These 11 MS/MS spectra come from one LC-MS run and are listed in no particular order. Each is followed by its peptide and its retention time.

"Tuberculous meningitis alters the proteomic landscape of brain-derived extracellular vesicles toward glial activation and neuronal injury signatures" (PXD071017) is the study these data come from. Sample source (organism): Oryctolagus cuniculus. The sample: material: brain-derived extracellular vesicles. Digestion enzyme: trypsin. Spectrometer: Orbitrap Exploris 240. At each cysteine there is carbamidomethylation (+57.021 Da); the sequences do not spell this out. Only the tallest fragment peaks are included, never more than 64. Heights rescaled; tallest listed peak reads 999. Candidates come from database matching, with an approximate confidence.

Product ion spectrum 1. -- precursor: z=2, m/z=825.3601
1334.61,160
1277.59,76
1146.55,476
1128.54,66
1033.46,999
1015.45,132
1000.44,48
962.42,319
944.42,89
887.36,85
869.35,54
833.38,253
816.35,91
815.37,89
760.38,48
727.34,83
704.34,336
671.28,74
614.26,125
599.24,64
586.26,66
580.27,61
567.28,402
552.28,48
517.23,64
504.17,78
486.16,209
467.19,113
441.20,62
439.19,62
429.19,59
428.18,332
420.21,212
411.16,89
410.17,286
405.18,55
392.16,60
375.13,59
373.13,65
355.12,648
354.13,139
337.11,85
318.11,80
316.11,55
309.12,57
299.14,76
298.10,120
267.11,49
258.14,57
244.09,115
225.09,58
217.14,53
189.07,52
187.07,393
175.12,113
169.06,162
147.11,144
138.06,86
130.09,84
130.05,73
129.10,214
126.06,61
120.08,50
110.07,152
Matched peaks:
ion	m/z
y1	147.11
y4	420.21
y5	567.28
y6	704.34
y7	833.38
y8	962.42
y9	1033.46
y9^2	517.23
y10	1146.55
y11	1277.59
y12	1334.61
b2	187.07
b3	316.11
b4	373.13
b5	504.17
y1-18	129.10
y1-17	130.09
y2-18	258.14
y7-18	815.37
y8-18	944.42
y9-18	1015.45
y10-18	1128.54
b2-18	169.06
b3-18	298.10
b4-18	355.12
b5-18	486.16
b6-18	599.24
parent-18^2	816.35
int GM	189.07
int GEG	244.09
int EH	267.11
int EGM	318.11
int GEGM	375.13
int HFGS	429.19
int AEEH	467.19
H immonium	110.07
F immonium	120.08
Proposed peptide: EGEGMIAEEHFGSEK
Estimated probability: 99%
Runners-up: nothing close
Eluted at 36.9 min

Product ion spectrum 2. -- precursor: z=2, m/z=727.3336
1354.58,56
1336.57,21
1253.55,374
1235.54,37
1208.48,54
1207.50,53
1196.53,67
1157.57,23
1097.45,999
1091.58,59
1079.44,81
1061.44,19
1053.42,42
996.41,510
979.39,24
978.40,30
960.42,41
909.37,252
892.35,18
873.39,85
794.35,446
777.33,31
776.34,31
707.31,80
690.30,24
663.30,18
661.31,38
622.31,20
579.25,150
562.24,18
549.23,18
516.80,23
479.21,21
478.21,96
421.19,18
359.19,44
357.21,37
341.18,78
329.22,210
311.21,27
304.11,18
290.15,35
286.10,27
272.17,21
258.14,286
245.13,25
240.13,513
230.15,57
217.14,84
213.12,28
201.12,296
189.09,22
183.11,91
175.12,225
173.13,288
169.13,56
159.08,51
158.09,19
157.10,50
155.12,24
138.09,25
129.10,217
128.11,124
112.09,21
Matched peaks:
ion	m/z
y1	175.12
y2	290.15
y3	421.19
y4	478.21
y5	579.25
y6	707.31
y7	794.35
y8	909.37
y9	996.41
y10	1097.45
y10^2	549.23
y11	1196.53
y12	1253.55
y13	1354.58
b2	201.12
b3	258.14
b4	357.21
y1-17	158.09
y6-17	690.30
y7-18	776.34
y8-17	892.35
y9-18	978.40
y10-18	1079.44
y12-18	1235.54
y13-18	1336.57
b2-18	183.11
b3-18	240.13
a2	173.13
a3	230.15
a4	329.22
int GV-28	129.10
int GV	157.10
int TG	159.08
int TS	189.09
int TSD-18	286.10
int TSD	304.11
int TGVT	359.19
R-17 immonium	112.09
Proposed peptide: VTGVTSDSQTGMDR
Estimated probability: 99%
Runners-up: nothing close
Eluted at 27.4 min

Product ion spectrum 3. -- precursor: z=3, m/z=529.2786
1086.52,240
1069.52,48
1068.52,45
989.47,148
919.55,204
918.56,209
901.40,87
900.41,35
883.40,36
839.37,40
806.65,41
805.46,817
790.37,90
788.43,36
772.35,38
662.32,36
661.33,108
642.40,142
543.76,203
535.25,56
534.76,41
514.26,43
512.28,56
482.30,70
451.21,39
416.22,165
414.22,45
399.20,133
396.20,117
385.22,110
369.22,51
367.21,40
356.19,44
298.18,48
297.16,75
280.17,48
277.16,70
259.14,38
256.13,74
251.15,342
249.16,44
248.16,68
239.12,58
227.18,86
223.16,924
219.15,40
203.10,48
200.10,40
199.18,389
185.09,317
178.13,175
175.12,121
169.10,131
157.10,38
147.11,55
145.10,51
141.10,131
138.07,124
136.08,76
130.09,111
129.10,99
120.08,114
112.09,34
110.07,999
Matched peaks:
ion	m/z
y1	147.11
y2	248.16
y3	385.22
y4	514.26
y5	661.33
y6	790.37
y8	989.47
y9	1086.52
y9^2	543.76
b2	227.18
y1-18	129.10
y1-17	130.09
y3-18	367.21
y7-18	900.41
y7-17	901.40
y7-17^2	451.21
y9-18	1068.52
y9-18^2	534.76
y9-17^2	535.25
b5-18	482.30
a2	199.18
int PAQ	297.16
H immonium	110.07
F immonium	120.08
y9-18+i	1069.52
Proposed peptide: ILTTAPAQEFEHTK
Estimated probability: 99%
Runners-up: nothing close
Probably co-isolated: HIYLLPSGR, 2+, precursor 528.30. Ions: y1 175.12, b2 251.15, b3 414.22, y4 416.22, y6 642.40, y7 805.46
Eluted at 37.7 min

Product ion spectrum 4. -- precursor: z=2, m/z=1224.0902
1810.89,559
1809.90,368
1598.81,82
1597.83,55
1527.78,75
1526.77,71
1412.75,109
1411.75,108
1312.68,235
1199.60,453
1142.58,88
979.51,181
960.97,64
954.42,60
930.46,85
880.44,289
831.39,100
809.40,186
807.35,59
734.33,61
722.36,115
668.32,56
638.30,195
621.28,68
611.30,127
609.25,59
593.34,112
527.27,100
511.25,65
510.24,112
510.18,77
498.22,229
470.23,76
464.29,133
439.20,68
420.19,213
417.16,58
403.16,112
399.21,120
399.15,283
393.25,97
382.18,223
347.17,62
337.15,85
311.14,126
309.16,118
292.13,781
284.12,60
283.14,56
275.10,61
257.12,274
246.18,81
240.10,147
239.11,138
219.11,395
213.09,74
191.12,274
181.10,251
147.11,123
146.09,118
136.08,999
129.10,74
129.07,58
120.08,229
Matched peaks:
ion	m/z
y1	147.11
y2	246.18
y3	393.25
y4	464.29
y6	722.36
y7	809.40
y8	880.44
y9	979.51
y10	1142.58
y11	1199.60
y12	1312.68
y13	1411.75
y14	1526.77
y17	1809.90
b2	219.11
b3	382.18
b4	510.24
b5	638.30
y1-18	129.10
y18-17^2	960.97
a2	191.12
int PD	213.09
int QQ	257.12
int YQ	292.13
int PDAD	399.15
int ASEE	417.16
int YQQ	420.19
int FYQ	439.20
int PDADV	498.22
int PDADVI	611.30
F immonium	120.08
Y immonium	136.08
y13+i	1412.75
y14+i	1527.78
y17+i	1810.89
Proposed peptide: AFYQQPDADVIGYVASEEAFVK
Estimated probability: 99%
Runners-up: nothing close
Eluted at 68.7 min

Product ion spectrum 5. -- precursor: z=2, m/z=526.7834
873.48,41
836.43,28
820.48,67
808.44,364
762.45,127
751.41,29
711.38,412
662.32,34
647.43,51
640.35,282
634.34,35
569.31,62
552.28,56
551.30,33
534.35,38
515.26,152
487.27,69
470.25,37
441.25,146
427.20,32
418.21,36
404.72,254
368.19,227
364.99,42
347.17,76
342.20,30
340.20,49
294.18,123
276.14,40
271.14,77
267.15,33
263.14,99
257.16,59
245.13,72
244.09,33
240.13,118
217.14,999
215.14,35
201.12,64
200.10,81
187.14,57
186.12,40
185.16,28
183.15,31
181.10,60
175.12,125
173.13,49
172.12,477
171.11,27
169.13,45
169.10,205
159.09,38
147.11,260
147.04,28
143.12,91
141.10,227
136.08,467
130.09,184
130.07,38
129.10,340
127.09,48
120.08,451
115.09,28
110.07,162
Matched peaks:
ion	m/z
y1	147.11
y2	294.18
y3	441.25
y4	569.31
y5	640.35
y6	711.38
y7	808.44
y7^2	404.72
b2	245.13
y1-18	129.10
y1-17	130.09
y4-17	552.28
a2	217.14
int PA-28	141.10
int PA	169.10
int AQ	200.10
int PAA	240.13
int AAQ	271.14
int QF	276.14
int AQF	347.17
int PAAQ	368.19
int AAQF	418.21
int PAAQF	515.26
F immonium	120.08
Proposed peptide: MIPAAQFFK
Estimated probability: 99%
Runners-up: nothing close
Eluted at 55.5 min

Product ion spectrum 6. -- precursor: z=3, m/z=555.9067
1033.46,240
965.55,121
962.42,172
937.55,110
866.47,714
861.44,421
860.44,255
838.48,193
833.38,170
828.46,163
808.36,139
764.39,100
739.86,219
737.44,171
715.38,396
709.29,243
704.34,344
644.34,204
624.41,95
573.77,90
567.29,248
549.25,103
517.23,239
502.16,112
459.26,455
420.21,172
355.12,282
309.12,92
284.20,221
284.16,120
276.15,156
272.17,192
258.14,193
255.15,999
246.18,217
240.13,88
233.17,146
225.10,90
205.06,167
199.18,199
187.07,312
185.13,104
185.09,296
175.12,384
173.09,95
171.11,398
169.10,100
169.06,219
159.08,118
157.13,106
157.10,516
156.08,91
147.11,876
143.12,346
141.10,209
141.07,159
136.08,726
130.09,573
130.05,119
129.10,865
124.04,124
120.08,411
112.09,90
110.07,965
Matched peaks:
ion	m/z
y1	147.11
y2	276.15
y4	420.21
y6	704.34
y7	833.38
y8	962.42
y9	1033.46
y9^2	517.23
y10^2	573.77
b2	187.07
y1-18	129.10
y1-17	130.09
y2-18	258.14
y3-18^2	173.09
b2-18	169.06
b4-18	355.12
b5-18	502.16
a2	159.08
H immonium	110.07
F immonium	120.08
Proposed peptide: EGEGM[Oxidation]IAEEHFGSEK
Estimated probability: 99%
Runners-up: nothing close
Eluted at 32.8 min

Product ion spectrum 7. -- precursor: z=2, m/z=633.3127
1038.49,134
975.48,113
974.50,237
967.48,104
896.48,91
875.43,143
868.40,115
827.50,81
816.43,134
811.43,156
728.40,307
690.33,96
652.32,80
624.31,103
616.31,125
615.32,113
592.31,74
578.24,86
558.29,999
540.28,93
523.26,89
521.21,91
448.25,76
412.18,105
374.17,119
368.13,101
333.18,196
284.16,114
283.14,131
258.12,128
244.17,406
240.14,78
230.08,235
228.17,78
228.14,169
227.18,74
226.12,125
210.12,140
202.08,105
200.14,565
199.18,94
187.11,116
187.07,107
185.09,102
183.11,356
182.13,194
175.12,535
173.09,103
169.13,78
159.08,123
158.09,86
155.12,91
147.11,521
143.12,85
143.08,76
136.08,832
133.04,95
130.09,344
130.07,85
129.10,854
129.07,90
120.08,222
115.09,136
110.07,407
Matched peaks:
ion	m/z
y1	147.11
y3	333.18
y5	558.29
y7	728.40
y8	875.43
y9	1038.49
b2	228.14
y1-18	129.10
y1-17	130.09
y5-18	540.28
y8-64	811.43
y9-64	974.50
b2-18	210.12
b3-17	374.17
b4-17	521.21
b5-17	578.24
b6-18	690.33
a2	200.14
parent-18^2	624.31
int GE-28	159.08
int GE	187.07
int PQ	226.12
int PQG	283.14
int YM[Oxidation]G	368.13
int PQGE	412.18
Y immonium	136.08
Proposed peptide: QVYM[Oxidation]GLPQGEK
Estimated probability: 99%
Runners-up: nothing close
Eluted at 34.8 min

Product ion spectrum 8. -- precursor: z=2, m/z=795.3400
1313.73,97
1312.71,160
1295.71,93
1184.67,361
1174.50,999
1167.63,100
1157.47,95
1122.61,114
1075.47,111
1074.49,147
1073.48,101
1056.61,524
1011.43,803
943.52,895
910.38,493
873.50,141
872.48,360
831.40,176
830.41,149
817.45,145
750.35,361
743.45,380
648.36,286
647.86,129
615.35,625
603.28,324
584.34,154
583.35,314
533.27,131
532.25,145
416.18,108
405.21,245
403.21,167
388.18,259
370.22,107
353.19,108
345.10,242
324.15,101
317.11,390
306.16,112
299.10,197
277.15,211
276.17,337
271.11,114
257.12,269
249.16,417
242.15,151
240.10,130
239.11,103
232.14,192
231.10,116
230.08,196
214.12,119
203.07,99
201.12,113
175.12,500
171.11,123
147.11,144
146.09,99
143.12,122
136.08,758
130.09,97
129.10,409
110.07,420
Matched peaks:
ion	m/z
y1	175.12
y3	403.21
y4	532.25
y5	603.28
y6	750.35
y7	910.38
y8	1011.43
y9	1174.50
b2	203.07
b4	317.11
b5	416.18
y9-17	1157.47
b4-18	299.10
a5	388.18
int GGV	214.12
int DGG	230.08
Y immonium	136.08
Proposed peptide: SDGGVYTCFAENNR
Estimated probability: 99%
Runners-up: nothing close
Probably co-isolated: YLQQLAEKPLETR, 2+, precursor 794.94. Ions: y2 276.17, b2 277.15, b3 405.21, b4 533.27, y5 615.35, y6 743.45, y7 872.48, y8 943.52, y9 1056.61, b10 1184.67
Eluted at 40.5 min

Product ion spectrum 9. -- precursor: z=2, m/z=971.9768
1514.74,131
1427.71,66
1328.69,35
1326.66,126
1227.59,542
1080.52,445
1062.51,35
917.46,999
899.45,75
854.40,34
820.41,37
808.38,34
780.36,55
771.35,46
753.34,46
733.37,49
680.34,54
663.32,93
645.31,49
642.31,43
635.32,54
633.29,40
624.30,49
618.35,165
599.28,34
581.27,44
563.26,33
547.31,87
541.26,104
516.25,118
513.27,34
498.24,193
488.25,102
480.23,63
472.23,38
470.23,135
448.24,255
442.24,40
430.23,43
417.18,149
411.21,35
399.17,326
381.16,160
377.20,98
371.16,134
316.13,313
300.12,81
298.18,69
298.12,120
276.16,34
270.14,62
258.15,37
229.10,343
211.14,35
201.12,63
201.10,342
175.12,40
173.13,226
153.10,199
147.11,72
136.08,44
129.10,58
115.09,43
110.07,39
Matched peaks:
ion	m/z
y1	147.11
y2	276.16
y3	377.20
y4	448.24
y5	547.31
y6	618.35
y7	733.37
y8	820.41
y9	917.46
y10	1080.52
y11	1227.59
y12	1326.66
y13	1427.71
y14	1514.74
b2	201.12
b3	298.18
b5	516.25
y1-18	129.10
y2-18	258.15
y4-18	430.23
y9-18	899.45
y10-18	1062.51
b4-18	411.21
b5-18	498.24
b6-18	599.28
a2	173.13
a5	488.25
int PM-28	201.10
int IP	211.14
int PM	229.10
int PMS-18	298.12
int PSD	300.12
int PMS	316.13
int PSDA	371.16
int PMST	417.18
int PSDAV	470.23
int PSDAVA	541.26
int PMSTVF	663.32
Y immonium	136.08
Proposed peptide: SIPMSTVFYPSDAVATEK
Estimated probability: 99%
Runners-up: nothing close
Eluted at 59.5 min

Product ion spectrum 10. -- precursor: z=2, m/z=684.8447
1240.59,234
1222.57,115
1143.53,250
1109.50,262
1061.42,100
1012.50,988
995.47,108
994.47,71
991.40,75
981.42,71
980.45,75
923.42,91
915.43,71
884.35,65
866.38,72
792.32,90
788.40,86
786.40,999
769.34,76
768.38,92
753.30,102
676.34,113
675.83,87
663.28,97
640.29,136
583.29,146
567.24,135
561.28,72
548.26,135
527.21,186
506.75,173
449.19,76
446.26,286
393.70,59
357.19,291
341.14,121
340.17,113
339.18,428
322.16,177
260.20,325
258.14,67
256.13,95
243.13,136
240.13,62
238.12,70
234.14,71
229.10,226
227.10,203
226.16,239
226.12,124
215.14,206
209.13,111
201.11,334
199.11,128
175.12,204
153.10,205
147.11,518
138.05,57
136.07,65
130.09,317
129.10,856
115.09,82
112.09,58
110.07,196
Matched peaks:
ion	m/z
y1	147.11
y2	260.20
y4	446.26
y5	561.28
y7	786.40
y7^2	393.70
y8	915.43
y9	1012.50
y9^2	506.75
y10	1143.53
y11	1240.59
b2	226.16
b3	357.19
b5	583.29
b8	923.42
b9	980.45
b10	1109.50
b11	1222.57
y1-18	129.10
y1-17	130.09
y7-18	768.38
y9-18	994.47
y9-17	995.47
b2-17	209.13
b3-18	339.18
b3-17	340.17
parent-18^2	675.83
parent-17^2	676.34
int PE-28	199.11
int PM-28	201.11
int EL-28	215.14
int PE	227.10
int PM	229.10
int EL	243.13
int PQD	341.14
int PQDGE	527.21
int PEPQD	567.24
int PQDGEL	640.29
Proposed peptide: KPMPEPQDGELK
Estimated probability: 99%
Runners-up: nothing close
Eluted at 27.3 min

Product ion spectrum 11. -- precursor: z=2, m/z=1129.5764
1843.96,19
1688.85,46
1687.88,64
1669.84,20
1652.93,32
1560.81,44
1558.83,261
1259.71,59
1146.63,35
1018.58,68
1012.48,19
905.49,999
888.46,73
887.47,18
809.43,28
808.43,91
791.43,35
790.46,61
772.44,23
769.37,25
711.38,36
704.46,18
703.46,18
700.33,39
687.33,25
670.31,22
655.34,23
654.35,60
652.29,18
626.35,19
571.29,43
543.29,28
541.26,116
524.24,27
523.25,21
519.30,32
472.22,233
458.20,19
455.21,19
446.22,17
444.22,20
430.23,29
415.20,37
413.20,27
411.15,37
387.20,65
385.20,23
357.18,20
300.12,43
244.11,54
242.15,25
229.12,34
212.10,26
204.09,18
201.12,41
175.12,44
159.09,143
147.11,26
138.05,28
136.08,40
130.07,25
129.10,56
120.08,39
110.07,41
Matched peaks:
ion	m/z
y3	387.20
y6	711.38
y7	808.43
y8	905.49
y9	1018.58
y10	1146.63
y11	1259.71
y14	1558.83
y15	1687.88
y17	1843.96
b2	229.12
b3	415.20
b4	472.22
b5	571.29
b6	700.33
y8-18	887.47
y8-17	888.46
y15-18	1669.84
a2	201.12
a5	543.29
int PN	212.10
int LQ	242.15
int WG	244.11
int PSD	300.12
int DLQ	357.18
int VEPS	413.20
int PPPNI	519.30
int PSDLQ	541.26
int PSDLQI	654.35
W immonium	159.09
Proposed peptide: DIWGVEPSDLQIPPPNIPRD
Estimated probability: 99%
Runners-up: nothing close
Eluted at 68.8 min